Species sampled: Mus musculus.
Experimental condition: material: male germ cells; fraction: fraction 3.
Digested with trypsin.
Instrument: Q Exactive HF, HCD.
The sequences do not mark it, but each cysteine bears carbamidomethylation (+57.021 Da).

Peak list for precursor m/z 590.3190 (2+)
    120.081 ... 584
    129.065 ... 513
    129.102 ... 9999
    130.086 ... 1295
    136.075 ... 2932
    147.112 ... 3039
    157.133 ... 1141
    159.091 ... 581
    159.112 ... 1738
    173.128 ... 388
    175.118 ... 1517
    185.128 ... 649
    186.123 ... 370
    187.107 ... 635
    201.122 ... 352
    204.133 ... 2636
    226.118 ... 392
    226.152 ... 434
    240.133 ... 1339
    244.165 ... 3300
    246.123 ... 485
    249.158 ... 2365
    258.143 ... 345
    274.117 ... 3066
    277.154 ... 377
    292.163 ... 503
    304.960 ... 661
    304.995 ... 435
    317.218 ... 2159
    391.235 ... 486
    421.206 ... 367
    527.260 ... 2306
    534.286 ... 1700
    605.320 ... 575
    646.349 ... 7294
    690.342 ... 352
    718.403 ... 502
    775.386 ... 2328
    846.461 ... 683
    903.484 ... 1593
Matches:
- LYKEPSISSR, probability 90%
Elemental formula: C52H86N14O17; Precursor error: -5.2 ppm; Matched intensity: 33%; Backbone bonds with an ion: 4 of 9; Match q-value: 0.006; Protein match: T-cell activation inhibitor, mitochondrial (TCAIM, Q66JZ4); Position in protein: 441-450; Taxon: Mus musculus
Assigned peaks:
ion	m/z
y1	175.118
y6	646.349
y7	775.386
y8	903.484
b2	277.154
b4	534.286
a2	249.158
internal YKE	421.206
imm. Y	136.075